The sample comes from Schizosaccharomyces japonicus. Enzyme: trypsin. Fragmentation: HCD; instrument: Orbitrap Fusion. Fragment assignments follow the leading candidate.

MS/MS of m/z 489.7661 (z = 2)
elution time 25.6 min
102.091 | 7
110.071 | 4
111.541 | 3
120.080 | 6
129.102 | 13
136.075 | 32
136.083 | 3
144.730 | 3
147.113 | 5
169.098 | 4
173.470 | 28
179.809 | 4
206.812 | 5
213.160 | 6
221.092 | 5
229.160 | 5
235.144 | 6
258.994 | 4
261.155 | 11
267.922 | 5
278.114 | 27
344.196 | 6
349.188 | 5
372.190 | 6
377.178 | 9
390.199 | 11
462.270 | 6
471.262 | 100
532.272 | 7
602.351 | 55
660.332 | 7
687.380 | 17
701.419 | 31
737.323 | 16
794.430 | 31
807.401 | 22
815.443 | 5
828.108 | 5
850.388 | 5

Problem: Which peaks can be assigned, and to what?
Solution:
ion	m/z
y1-H2O	129.102
Y immonium	136.075
y1	147.113
int VL	213.160
int GY	221.092
y2	261.155
b3	278.114
a4	349.188
y3-H2O	372.190
b4	377.178
y3	390.199
y5	602.351
y6	701.419

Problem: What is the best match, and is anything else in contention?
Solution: GGYVLVENK
Posterior probability: 99%

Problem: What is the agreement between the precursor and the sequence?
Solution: Calc. m/z 489.7664, error -0.6 ppm.